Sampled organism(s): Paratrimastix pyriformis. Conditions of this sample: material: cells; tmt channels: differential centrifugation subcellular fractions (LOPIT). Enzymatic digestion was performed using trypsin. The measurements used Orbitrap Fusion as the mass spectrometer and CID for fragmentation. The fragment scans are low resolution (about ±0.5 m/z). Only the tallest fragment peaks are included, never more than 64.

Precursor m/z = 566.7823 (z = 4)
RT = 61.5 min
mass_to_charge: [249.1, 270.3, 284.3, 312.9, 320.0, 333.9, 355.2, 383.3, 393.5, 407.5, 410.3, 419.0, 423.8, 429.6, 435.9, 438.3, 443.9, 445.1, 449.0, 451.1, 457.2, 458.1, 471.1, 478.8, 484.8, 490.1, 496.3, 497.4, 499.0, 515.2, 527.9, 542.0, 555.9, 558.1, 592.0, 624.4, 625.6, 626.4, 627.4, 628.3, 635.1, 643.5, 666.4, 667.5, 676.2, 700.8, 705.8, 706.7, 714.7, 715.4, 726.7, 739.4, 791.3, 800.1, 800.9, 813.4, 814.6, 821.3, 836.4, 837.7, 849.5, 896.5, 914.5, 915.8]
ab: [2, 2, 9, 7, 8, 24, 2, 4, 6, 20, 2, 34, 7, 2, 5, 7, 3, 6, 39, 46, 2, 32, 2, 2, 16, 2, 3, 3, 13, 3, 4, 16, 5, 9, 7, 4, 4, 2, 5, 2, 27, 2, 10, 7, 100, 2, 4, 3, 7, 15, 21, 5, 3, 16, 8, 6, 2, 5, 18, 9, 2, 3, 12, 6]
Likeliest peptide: (+229.16)-AHEVFTPAGEC(+57.02)PN(+0.98)GAIHAR (very likely, 95%)
Mods: a TMT 6/10/11-plex tag on the N-terminus, carbamidomethylation on C11 and deamidation on N13; Formula: C95[13C]4H151N28[15N]O30S; Monoisotopic mass: 2263.1007 Da; Cleavages seen: 12 of 18; Protein match: NADPH-dependent oxidoreductase (PAPYR_896, A0ABQ8UXJ1); Protein positions: 162-180; Organism: Paratrimastix pyriformis; Neutral mass: 2263.100 Da; Residues the ladder does not order: A1-H2, E3-V4, G9-E10, G14-A15, H17-R19
Peak assignments: y3 (383.3), y4 (496.3), y6 (624.4), y7 (739.4), y8 (836.4), y9(2+) (499.0), y11(2+) (592.0), y12(2+) (627.4), y13(2+) (676.2), y13(3+) (451.1), y14(2+) (726.7), y14(3+) (484.8), y15(2+) (800.1), b2 (438.3), b4 (666.4), b4(2+) (333.9), b5 (813.4), b5(2+) (407.5), b6 (914.5), b6(2+) (458.1), b8(2+) (542.0), b10(2+) (635.1), b6-H2O (896.5), a2 (410.3), b3(2+) or y5(2+) (284.3), y8(2+) or y12(3+) (419.0)